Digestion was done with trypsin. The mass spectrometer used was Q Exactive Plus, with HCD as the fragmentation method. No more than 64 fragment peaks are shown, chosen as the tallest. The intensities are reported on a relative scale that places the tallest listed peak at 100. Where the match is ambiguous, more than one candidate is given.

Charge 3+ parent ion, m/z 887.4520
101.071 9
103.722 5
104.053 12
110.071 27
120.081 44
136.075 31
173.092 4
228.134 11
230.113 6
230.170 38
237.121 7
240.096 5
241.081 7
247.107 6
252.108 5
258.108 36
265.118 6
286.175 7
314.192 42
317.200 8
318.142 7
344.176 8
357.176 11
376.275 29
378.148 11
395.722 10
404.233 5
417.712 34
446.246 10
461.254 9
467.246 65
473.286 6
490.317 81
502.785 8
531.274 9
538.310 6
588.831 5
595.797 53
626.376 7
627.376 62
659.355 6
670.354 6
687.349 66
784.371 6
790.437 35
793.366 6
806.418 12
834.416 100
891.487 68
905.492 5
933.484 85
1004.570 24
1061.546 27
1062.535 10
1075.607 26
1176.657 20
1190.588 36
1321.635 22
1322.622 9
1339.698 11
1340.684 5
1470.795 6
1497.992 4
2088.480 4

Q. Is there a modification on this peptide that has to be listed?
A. Reportable modification: yes; a TMT 6/10/11-plex tag on the N-terminus and a TMT 6/10/11-plex tag on K19.

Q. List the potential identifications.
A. [TMT6plex]-SSGPEFVQEMYTAITYHNK[TMT6plex] (99%)

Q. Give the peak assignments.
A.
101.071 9 imm(Q)
103.722 5 ?
104.053 12 imm(M)
110.071 27 imm(H)
120.081 44 imm(F)
136.075 31 imm(Y)
173.092 4 int. TA
228.134 11 int. VQ
230.113 6 int. QE-CO
230.170 38 intact tag
237.121 7 int. YT-CO
240.096 5 int. QE-H2O
241.081 7 ?
247.107 6 int. YT-H2O
252.108 5 int. HN
258.108 36 int. QE
265.118 6 int. YT
286.175 7 int. TAI
314.192 42 y3++
317.200 8 b1
318.142 7 ?
344.176 8 ?
357.176 11 int. VQE
376.275 29 y1
378.148 11 ?
395.722 10 y4++
404.233 5 b2
417.712 34 ?
446.246 10 y5++
461.254 9 b3
467.246 65 ?
473.286 6 y2-NH3
490.317 81 y2
502.785 8 y6++
531.274 9 ?
538.310 6 y7++
588.831 5 y8++
595.797 53 ?
626.376 7 ?
627.376 62 y3
659.355 6 a5
670.354 6 ?
687.349 66 b5
784.371 6 ?
790.437 35 y4
793.366 6 ?
806.418 12 a6
834.416 100 b6
891.487 68 y5
905.492 5 a7
933.484 85 b7
1004.570 24 y6
1061.546 27 b8
1062.535 10 ?
1075.607 26 y7
1176.657 20 y8
1190.588 36 b9
1321.635 22 b10
1322.622 9 ?
1339.698 11 ?
1340.684 5 ?
1470.795 6 ?
1497.992 4 ?
2088.480 4 ?

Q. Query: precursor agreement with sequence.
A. That is an error of -0.6 ppm, since the calculated m/z is 887.4525.

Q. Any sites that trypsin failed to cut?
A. It has none.

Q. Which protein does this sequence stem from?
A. Dedicator of cytokinesis 8 (DOCK8, A0A8V0Y442), residues 606 to 624.